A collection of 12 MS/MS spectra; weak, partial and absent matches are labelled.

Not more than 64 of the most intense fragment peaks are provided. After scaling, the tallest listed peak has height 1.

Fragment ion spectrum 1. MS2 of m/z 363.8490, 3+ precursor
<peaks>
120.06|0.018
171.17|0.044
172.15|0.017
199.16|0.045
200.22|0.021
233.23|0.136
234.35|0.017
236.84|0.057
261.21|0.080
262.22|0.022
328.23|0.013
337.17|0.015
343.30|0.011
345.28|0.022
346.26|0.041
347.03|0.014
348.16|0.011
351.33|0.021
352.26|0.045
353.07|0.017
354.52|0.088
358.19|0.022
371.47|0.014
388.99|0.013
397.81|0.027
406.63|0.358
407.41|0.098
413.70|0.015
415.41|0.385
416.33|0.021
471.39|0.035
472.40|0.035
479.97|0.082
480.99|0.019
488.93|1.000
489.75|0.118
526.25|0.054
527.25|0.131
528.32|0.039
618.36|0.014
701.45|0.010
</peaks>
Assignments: {"y4(2+)": 236.84, "y7(2+) +QND": 415.41, "y8(2+) +F": 488.93, "b2 +IF": 261.21, "y8-H2O(2+)": 479.97, "a2": 233.23, "y7-H2O(2+) or y7-NH3(2+)": 406.63}
Call: IFQNDTSHK (0.95)
Modified residues: none; Monoisotopic mass: 1088.5251 Da; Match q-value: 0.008; Order taken from the database: Q3-D5, T6-K9

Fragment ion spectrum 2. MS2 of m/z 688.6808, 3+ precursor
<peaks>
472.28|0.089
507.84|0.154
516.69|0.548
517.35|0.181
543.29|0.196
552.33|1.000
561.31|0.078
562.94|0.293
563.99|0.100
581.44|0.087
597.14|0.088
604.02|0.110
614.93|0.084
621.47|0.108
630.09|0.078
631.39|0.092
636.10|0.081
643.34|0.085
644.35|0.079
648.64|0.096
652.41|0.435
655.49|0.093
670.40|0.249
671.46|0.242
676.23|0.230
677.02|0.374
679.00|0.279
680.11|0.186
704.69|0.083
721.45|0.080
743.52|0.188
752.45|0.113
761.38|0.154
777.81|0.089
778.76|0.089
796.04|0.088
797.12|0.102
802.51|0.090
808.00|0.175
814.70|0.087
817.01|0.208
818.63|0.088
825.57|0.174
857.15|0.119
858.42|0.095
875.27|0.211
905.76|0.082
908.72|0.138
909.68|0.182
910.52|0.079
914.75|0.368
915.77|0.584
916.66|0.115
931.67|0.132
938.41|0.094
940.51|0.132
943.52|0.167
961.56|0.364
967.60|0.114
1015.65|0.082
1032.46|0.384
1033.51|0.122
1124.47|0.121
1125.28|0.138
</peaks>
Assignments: {"y10(2+)": 552.33, "y12(2+) +TV": 652.41, "y14(2+) +SL": 752.45, "y15(2+) +E": 817.01, "b5": 561.31, "b7 +SL": 761.38, "b9 +TV": 961.56, "b6-H2O": 630.09, "b14-H2O(2+)": 721.45, "y9(2+) or b10(2+)": 516.69, "b5-H2O or y10-H2O(2+)": 543.29, "y9 or b10": 1032.46}
Call: GFNIESLTVAPTNDETLSR (0.90)
Modified residues: none; Monoisotopic mass: 2063.0171 Da; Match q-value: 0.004; Order taken from the database: G1-I4, S6-L7, T8-V9, A10-R19

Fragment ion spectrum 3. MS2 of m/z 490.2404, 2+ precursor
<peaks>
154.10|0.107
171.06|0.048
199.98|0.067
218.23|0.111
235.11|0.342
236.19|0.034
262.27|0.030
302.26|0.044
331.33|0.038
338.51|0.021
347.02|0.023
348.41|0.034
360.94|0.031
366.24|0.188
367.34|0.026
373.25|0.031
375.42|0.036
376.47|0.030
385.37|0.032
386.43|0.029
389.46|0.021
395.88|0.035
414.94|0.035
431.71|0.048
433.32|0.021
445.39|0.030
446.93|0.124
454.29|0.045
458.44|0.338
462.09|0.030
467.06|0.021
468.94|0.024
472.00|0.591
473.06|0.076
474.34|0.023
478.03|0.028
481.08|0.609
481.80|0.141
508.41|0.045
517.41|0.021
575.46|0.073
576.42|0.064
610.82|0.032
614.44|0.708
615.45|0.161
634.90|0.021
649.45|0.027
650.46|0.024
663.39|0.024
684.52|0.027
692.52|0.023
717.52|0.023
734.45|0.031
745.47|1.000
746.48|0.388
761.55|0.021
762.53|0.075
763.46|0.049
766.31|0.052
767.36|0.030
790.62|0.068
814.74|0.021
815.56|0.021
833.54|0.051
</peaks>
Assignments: {"y2 +AK": 218.23, "y3 +I": 331.33, "y4 +W": 517.41, "y5 +P": 614.44, "y6 +M": 745.47, "y7(2+) +M[Oxidation]": 446.93, "b2 +SM[Oxidation]": 235.11, "b3 +M": 366.24, "b5 +PW": 649.45, "b6 +I": 762.53, "b7 +A": 833.54, "a6": 734.45, "precursor-H2O(2+)": 481.08, "b3+i": 367.34, "y5+i": 615.45, "y6+i": 746.48}
Call: SM[Oxidation]MPWIAK (0.99)
Modified residues: oxidation on M2; Monoisotopic mass: 978.4667 Da; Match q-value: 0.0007; Order taken from the database: none

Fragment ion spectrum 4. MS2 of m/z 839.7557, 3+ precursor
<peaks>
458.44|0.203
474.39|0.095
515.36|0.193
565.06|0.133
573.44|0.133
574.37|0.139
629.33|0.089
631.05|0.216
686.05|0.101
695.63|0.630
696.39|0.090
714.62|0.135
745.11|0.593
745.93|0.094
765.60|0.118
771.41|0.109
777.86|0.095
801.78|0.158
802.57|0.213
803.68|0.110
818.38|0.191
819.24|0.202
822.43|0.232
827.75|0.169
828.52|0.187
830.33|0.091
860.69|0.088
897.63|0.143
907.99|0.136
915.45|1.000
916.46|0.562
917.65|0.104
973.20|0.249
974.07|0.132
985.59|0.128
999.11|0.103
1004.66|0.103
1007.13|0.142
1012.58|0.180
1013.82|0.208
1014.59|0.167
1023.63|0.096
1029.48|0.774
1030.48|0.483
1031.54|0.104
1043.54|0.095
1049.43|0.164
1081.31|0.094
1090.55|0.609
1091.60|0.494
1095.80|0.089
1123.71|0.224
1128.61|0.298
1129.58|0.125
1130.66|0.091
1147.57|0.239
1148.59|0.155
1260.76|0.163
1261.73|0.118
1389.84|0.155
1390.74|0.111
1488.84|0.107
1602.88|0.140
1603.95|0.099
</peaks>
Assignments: {"y5": 573.44, "y7 +NM": 818.38, "y8 +P": 915.45, "y8(2+)": 458.44, "y9 +N": 1029.48, "y9(2+)": 515.36, "y10 +V": 1128.61, "y11(2+) +E": 629.33, "y12(2+) +L": 686.05, "y13(2+) +G": 714.62, "b10": 1090.55, "b11 +G": 1147.57, "b11(2+)": 574.37, "b12 +L": 1260.76, "b12(2+)": 631.05, "b13 +E": 1389.84, "b13(2+)": 695.63, "b14 +V": 1488.84, "b14(2+)": 745.11, "b15 +N": 1602.88, "b18(2+) +PNM": 973.20, "b21(2+) +VDS": 1123.71, "y8+i": 916.46, "y9+i": 1030.48, "b10+i": 1091.60, "b11+i": 1148.59, "b12+i": 1261.73, "b13+i": 1390.74, "b15+i": 1603.95}
Call: IGIVNFM[Oxidation]EGIGLEVNPNMVDSPR (0.90)
Modified residues: oxidation on M7; Monoisotopic mass: 2516.2403 Da; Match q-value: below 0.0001; Order taken from the database: I1-I10, N17-M18, V19-S21, P22-R23

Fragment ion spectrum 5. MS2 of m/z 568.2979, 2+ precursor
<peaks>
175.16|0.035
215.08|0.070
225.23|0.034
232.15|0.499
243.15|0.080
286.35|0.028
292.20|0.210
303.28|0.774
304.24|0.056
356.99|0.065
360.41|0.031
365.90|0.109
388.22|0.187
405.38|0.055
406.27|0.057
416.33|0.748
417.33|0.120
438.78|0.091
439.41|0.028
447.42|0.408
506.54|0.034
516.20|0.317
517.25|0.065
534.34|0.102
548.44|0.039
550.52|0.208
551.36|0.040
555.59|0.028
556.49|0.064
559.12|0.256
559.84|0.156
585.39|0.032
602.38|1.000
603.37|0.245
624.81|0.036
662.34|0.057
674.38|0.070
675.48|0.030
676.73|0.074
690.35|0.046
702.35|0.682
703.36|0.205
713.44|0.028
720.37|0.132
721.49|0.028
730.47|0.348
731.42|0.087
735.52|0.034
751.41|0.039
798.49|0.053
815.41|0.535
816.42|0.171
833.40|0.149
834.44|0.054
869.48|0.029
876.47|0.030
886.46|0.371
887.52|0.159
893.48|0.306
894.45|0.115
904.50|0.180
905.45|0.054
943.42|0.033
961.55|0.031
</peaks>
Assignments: {"y1 +R": 175.16, "y2 +G": 232.15, "y3 +A": 303.28, "y4 +L": 416.33, "y5 +W": 602.38, "y6 +Q": 730.47, "y6(2+)": 365.90, "y7 +Y": 893.48, "y7(2+)": 447.42, "b2 +EL": 243.15, "b3 +Y": 406.27, "b4 +Q": 534.34, "b5 +W": 720.37, "b6 +L": 833.40, "b7 +A": 904.50, "b8 +G": 961.55, "y5-NH3": 585.39, "y6-NH3": 713.44, "b2-H2O": 225.23, "b3-H2O": 388.22, "b4-H2O": 516.20, "b5-H2O": 702.35, "b6-H2O": 815.41, "b7-H2O": 886.46, "b8-H2O": 943.42, "precursor-H2O(2+)": 559.12, "y4+i": 417.33, "y5+i": 603.37, "b5+i": 721.49, "y6+i": 731.42, "b6+i": 834.44, "b7-H2O+i": 887.52, "y7+i": 894.45, "b7+i": 905.45}
Call: ELYQWLAGR (0.99)
Modified residues: none; Monoisotopic mass: 1134.5822 Da; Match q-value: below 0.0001; Order taken from the database: E1-L2

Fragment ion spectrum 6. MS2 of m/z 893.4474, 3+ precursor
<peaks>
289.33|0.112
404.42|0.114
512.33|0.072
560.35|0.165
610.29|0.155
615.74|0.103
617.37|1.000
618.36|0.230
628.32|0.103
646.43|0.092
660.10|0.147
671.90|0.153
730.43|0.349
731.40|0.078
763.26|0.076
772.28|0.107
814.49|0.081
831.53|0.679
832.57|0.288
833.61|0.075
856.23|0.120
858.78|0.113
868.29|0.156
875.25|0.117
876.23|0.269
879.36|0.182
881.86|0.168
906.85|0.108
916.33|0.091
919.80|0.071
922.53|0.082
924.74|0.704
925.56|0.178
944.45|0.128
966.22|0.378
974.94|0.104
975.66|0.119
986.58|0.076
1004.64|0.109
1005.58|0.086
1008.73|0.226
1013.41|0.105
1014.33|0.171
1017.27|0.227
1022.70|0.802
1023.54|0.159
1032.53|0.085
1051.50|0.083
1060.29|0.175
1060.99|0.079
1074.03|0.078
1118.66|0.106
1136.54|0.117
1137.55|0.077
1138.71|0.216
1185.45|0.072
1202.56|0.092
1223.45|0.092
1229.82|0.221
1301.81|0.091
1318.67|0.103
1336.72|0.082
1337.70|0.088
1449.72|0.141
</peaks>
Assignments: {"y2 +NR": 289.33, "y5 +GVD": 560.35, "y6 +G": 617.37, "y7 +I": 730.43, "y8 +T": 831.53, "y9 +I": 944.45, "y12 +GNN": 1229.82, "y13(2+) +L": 671.90, "y15(2+) +SI": 772.28, "y17(2+) +TL": 879.36, "y19(2+) +FE": 1017.27, "b7": 646.43, "b9 +FE": 922.53, "b10(2+) +T": 512.33, "b11 +L": 1136.54, "b13 +SI": 1336.72, "b14 +L": 1449.72, "b17(2+) +GNN": 868.29, "b18(2+) +I": 924.74, "b19(2+) +T": 974.94, "b21(2+) +IG": 1060.29, "y8-NH3": 814.49, "b7-H2O": 628.32, "b11-H2O": 1118.66, "b13-H2O": 1318.67, "b13-H2O(2+)": 660.10, "b19-H2O(2+)": 966.22, "b20-H2O(2+)": 1022.70, "y7+i": 731.40, "y8+i": 832.57, "b11+i": 1137.55}
Call: ESGDGTVFETLSILGNNITIGGVDNR (0.99)
Modified residues: none; Monoisotopic mass: 2677.3195 Da; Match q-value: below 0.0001; Order taken from the database: E1-V7, F8-E9, S12-I13, G15-N17, G22-D24, N25-R26

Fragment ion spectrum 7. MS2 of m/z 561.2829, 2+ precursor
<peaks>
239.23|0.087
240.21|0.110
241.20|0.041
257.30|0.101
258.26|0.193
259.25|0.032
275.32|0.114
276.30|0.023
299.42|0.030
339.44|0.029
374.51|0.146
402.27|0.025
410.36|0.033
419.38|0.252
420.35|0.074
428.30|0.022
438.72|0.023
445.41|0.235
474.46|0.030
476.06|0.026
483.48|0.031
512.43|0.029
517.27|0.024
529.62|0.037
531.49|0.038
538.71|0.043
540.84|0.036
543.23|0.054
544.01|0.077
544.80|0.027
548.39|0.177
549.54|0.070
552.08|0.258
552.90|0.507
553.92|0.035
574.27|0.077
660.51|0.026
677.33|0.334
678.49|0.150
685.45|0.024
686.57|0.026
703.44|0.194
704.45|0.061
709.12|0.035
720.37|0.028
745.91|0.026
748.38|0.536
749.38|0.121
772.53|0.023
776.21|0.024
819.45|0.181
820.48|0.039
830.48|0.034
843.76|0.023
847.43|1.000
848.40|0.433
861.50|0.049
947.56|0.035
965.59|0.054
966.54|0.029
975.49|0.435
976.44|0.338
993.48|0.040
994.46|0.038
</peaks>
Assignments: {"y2 +QK": 275.32, "y3 +V": 374.51, "y4 +A": 445.41, "y5 +E": 574.27, "y6 +E": 703.44, "y8 +FD": 965.59, "b3 +RFD": 419.38, "b4 +E": 548.39, "b5 +E": 677.33, "b6 +A": 748.38, "b7 +V": 847.43, "b8 +Q": 975.49, "y2-H2O": 257.30, "y2-NH3": 258.26, "y4-NH3": 428.30, "y6-H2O": 685.45, "b3-NH3": 402.27, "b7-NH3": 830.48, "a7": 819.45, "b3+i": 420.35, "b4+i": 549.54, "b5+i": 678.49, "y6+i": 704.45, "b6+i": 749.38, "b7+i": 848.40, "y8+i": 966.54, "b8+i": 976.44}
Call: RFDEEAVQK (0.99)
Modified residues: none; Monoisotopic mass: 1120.5513 Da; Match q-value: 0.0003; Order taken from the database: F2-D3

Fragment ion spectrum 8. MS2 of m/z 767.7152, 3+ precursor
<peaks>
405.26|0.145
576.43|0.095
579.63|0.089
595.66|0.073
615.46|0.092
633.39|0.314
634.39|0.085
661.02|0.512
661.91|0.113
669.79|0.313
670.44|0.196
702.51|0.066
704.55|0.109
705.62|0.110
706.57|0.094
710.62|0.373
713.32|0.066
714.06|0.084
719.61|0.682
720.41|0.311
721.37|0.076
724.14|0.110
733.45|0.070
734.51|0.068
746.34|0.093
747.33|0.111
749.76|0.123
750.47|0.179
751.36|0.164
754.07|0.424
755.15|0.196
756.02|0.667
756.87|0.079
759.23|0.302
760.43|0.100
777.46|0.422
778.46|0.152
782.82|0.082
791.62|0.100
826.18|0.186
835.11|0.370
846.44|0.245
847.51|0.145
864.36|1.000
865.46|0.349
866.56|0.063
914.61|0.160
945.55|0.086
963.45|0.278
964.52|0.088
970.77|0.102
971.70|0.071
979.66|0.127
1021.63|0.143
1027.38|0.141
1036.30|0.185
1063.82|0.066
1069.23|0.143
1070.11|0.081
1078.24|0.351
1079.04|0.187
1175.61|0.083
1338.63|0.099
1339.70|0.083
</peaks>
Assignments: {"y5": 576.43, "y6 +G": 633.39, "y7 +S": 720.41, "y8 +G": 777.46, "y9 +S": 864.36, "y10 +V": 963.45, "y19(2+)": 979.66, "y20(2+) +I": 1036.30, "b7": 746.34, "b11": 1175.61, "b12 +Y": 1338.63, "b12(2+)": 669.79, "b13(2+) +V": 719.61, "b15(2+) +SG": 791.62, "b16(2+) +S": 835.11, "b20(2+)": 1021.63, "b21(2+) +L": 1078.24, "y7-H2O": 702.51, "y10-H2O": 945.55, "b12-H2O(2+)": 661.02, "b14-H2O(2+)": 754.07, "b21-H2O(2+)": 1069.23, "y9-H2O or a8": 846.44, "y6+i": 634.39, "y7+i": 721.37, "y9+i": 865.46, "y10+i": 964.52, "b12+i": 1339.70}
Call: VMIGDTEKEATYVSGSGTNTLK (0.99)
Modified residues: none; Monoisotopic mass: 2300.1206 Da; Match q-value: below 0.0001; Order taken from the database: V1-M2, G4-E7, K8-T11, T18-T20

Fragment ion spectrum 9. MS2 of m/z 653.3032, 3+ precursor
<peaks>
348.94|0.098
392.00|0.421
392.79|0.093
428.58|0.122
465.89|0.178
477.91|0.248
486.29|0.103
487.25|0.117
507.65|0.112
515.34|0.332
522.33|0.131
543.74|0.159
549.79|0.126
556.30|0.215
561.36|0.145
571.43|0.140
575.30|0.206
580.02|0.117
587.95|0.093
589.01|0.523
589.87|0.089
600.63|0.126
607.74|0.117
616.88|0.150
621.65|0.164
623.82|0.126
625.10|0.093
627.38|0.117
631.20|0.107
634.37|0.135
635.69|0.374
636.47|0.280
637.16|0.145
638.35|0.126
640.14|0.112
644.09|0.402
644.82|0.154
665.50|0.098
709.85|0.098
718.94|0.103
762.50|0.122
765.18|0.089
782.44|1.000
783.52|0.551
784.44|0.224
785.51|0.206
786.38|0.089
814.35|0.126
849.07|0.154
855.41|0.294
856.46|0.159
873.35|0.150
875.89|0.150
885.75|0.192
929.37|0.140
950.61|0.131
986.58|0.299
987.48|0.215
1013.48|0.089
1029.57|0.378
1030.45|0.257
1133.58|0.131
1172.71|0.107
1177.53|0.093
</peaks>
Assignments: {"y4": 522.33, "y6 +PY": 782.44, "y6(2+)": 392.00, "y7 +F": 929.37, "y8 +G": 986.58, "y9(2+) +V": 543.74, "y10 +S": 1172.71, "b8": 873.35, "b10 +VG": 1029.57, "b10(2+)": 515.34, "b11(2+) +F": 589.01, "b13(2+) +PY": 718.94, "b5-H2O": 556.30, "y6+i": 783.52, "y8+i": 987.48, "b10+i": 1030.45}
Call: NDNDDIVSVGFPYFNNK (0.90)
Modified residues: none; Monoisotopic mass: 1956.8854 Da; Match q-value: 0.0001; Order taken from the database: N1-V7, P12-Y13, F14-K17

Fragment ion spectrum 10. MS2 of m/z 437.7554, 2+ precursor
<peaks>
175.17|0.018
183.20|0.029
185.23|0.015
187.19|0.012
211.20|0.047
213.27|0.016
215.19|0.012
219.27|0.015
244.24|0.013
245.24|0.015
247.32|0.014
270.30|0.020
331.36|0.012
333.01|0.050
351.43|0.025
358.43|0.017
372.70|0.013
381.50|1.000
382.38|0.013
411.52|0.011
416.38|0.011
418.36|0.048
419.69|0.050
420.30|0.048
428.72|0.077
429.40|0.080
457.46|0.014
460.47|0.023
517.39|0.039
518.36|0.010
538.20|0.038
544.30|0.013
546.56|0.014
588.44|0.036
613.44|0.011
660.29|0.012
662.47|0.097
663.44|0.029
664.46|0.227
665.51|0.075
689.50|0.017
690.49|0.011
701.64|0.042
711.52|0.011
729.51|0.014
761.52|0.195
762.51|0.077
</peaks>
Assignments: {"y4": 418.36, "y5 +V": 517.39, "y6 +F": 664.46, "y6(2+)": 333.01, "y7 +P": 761.52, "y7(2+)": 381.50, "b2 +IP": 211.20, "a2": 183.20, "y5+i": 518.36, "y6+i": 665.51, "y7+i": 762.51}
Call: IPFVSSPK (0.99)
Modified residues: none; Monoisotopic mass: 873.4960 Da; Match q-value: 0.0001; Order taken from the database: S5-K8

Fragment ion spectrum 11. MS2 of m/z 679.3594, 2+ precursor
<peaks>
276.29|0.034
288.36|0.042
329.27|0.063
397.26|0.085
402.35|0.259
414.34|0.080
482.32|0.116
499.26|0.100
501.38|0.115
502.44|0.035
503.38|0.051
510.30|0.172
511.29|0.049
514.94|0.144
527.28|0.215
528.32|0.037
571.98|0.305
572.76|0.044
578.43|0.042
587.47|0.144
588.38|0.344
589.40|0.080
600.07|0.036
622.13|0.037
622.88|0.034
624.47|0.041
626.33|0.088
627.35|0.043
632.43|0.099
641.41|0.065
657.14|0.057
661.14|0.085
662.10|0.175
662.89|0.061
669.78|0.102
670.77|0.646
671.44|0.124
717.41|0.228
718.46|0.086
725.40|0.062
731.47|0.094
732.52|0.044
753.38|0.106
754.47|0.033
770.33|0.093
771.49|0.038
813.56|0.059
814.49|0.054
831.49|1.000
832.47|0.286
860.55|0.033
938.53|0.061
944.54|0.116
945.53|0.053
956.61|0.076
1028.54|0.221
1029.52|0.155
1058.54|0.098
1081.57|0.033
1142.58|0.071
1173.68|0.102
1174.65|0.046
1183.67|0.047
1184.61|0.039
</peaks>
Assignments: {"y2 +LR": 288.36, "y3 +N": 402.35, "y4 +V": 501.38, "y5 +S": 588.38, "y6 +E": 717.41, "y7 +N": 831.49, "y8 +I": 944.54, "y9 +N": 1058.54, "y10 +D": 1173.68, "y10(2+)": 587.47, "b4": 414.34, "b5 +I": 527.28, "b6 +N": 641.41, "b7 +E": 770.33, "b9 +SV": 956.61, "b11 +NL": 1183.67, "y7-H2O": 813.56, "b4-NH3": 397.26, "b5-NH3": 510.30, "b6-NH3": 624.47, "b7-NH3": 753.38, "b9-H2O": 938.53, "a5": 499.26, "precursor-H2O(2+)": 670.77, "y4+i": 502.44, "b5-NH3+i": 511.29, "b5+i": 528.32, "y5+i": 589.40, "y6+i": 718.46, "b7-NH3+i": 754.47, "b7+i": 771.49, "y7+i": 832.47, "y8+i": 945.53, "y10+i": 1174.65, "b11+i": 1184.61}
Call: LADNINESVNLR (0.99)
Modified residues: none; Monoisotopic mass: 1356.6997 Da; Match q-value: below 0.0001; Order taken from the database: L1-A2

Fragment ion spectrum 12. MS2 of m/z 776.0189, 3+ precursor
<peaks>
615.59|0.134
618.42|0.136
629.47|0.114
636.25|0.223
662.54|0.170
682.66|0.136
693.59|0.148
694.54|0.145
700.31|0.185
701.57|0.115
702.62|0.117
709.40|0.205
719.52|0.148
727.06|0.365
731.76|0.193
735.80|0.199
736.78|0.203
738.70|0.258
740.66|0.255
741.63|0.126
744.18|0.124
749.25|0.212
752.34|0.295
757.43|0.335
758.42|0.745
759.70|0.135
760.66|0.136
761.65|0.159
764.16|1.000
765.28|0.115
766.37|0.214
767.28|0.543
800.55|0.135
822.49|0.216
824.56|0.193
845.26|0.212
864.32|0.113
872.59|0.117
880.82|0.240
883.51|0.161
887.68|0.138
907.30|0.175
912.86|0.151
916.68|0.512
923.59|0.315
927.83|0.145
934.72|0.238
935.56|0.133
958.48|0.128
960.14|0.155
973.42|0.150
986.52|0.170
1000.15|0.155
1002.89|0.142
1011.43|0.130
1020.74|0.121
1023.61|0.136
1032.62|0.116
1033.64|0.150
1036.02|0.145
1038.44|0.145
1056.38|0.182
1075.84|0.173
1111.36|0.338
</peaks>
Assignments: {"y7": 709.40, "b8": 824.56, "b9 +V": 923.59, "b16(2+)": 845.26, "b21(2+)": 1111.36}
Call: APMAIVQLVDFDSTEANDSTDS (0.60)

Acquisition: The study covers Bathymodiolus thermophilus and Bathymodiolus azoricus. Experimental condition: material: gill tissue. Digest: trypsin. Fragment tolerance: 0.5 m/z.